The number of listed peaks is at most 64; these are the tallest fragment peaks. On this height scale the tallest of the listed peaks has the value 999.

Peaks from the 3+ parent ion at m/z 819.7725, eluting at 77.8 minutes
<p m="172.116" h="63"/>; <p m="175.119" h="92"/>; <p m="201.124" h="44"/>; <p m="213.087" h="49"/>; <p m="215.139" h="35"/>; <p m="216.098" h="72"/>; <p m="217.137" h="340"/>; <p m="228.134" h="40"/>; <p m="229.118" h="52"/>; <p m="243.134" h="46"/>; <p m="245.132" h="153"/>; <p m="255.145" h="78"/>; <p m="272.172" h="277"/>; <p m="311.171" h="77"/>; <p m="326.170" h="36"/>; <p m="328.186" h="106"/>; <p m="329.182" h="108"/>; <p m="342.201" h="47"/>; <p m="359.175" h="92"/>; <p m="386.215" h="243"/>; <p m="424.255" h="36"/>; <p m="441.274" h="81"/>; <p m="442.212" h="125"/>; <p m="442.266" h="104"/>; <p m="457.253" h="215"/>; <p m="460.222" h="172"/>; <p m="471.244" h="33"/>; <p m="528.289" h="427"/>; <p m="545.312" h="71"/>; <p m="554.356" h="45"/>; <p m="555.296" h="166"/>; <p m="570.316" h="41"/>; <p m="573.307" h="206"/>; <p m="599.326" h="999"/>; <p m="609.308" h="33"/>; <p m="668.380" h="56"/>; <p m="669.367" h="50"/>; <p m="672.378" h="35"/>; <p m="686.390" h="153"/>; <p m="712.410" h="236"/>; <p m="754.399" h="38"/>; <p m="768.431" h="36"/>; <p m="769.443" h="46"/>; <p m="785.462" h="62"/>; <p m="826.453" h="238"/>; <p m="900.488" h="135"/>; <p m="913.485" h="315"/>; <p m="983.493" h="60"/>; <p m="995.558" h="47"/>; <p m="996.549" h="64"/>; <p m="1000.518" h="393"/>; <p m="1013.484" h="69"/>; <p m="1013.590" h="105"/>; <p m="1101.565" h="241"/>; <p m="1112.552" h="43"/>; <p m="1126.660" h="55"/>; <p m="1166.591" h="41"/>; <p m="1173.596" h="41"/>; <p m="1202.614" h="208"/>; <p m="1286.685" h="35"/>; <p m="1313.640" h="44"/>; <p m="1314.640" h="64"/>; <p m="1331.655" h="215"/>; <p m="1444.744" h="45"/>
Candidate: MINTLIVDLIETTSSNIAAANPR (99%)
Intensity explained: 91%; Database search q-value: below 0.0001; From protein: Deoxyguanosinetriphosphate triphosphohydrolase-like protein (dgt, Q0K670); Residues: 250-272; Protein's organism: Cupriavidus necator; Neutral mass: 2456.296 Da; Order not fixed by the main ion series: M1-I2
Matched peaks:
<p m="172.116" h="63"/> ?; <p m="175.119" h="92"/> y1; <p m="201.124" h="44"/> DL-CO internal; <p m="213.087" h="49"/> ?; <p m="215.139" h="35"/> TL internal; <p m="216.098" h="72"/> NT internal; <p m="217.137" h="340"/> a2; <p m="228.134" h="40"/> IN internal; <p m="229.118" h="52"/> DL internal; <p m="243.134" h="46"/> IE internal; <p m="245.132" h="153"/> b2; <p m="255.145" h="78"/> y2-NH3; <p m="272.172" h="277"/> y2; <p m="311.171" h="77"/> INT-H2O internal; <p m="326.170" h="36"/> ?; <p m="328.186" h="106"/> IVD internal; <p m="329.182" h="108"/> INT internal; <p m="342.201" h="47"/> DLI internal; <p m="359.175" h="92"/> b3; <p m="386.215" h="243"/> y3; <p m="424.255" h="36"/> ?; <p m="441.274" h="81"/> LIVD internal; <p m="442.212" h="125"/> b4-H2O; <p m="442.266" h="104"/> INTL internal; <p m="457.253" h="215"/> y4; <p m="460.222" h="172"/> b4; <p m="471.244" h="33"/> DLIE internal; <p m="528.289" h="427"/> y5; <p m="545.312" h="71"/> a5; <p m="554.356" h="45"/> ?; <p m="555.296" h="166"/> b5-H2O; <p m="570.316" h="41"/> ?; <p m="573.307" h="206"/> b5; <p m="599.326" h="999"/> y6; <p m="609.308" h="33"/> ?; <p m="668.380" h="56"/> b6-H2O; <p m="669.367" h="50"/> b6-NH3; <p m="672.378" h="35"/> ?; <p m="686.390" h="153"/> b6; <p m="712.410" h="236"/> y7; <p m="754.399" h="38"/> ?; <p m="768.431" h="36"/> b7-NH3; <p m="769.443" h="46"/> ?; <p m="785.462" h="62"/> b7; <p m="826.453" h="238"/> y8; <p m="900.488" h="135"/> b8; <p m="913.485" h="315"/> y9; <p m="983.493" h="60"/> y10-NH3; <p m="995.558" h="47"/> b9-H2O; <p m="996.549" h="64"/> b9-NH3; <p m="1000.518" h="393"/> y10; <p m="1013.484" h="69"/> ?; <p m="1013.590" h="105"/> ?; <p m="1101.565" h="241"/> y11; <p m="1112.552" h="43"/> ?; <p m="1126.660" h="55"/> b10; <p m="1166.591" h="41"/> ?; <p m="1173.596" h="41"/> ?; <p m="1202.614" h="208"/> y12; <p m="1286.685" h="35"/> ?; <p m="1313.640" h="44"/> y13-H2O; <p m="1314.640" h="64"/> y13-NH3; <p m="1331.655" h="215"/> y13; <p m="1444.744" h="45"/> y14

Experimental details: Biological source: Cupriavidus necator H16. Experimental condition: strain: H16 (DSM 428); genome: GCA_000009285.2; material: whole cells; setting: chemostat steady state; medium: minimal medium, ammonium limitation (fructose carbon source); dilution rate: 0.20 per hour. Proteins were subjected to digestion with trypsin. Run on Q Exactive HF, fragmented with HCD.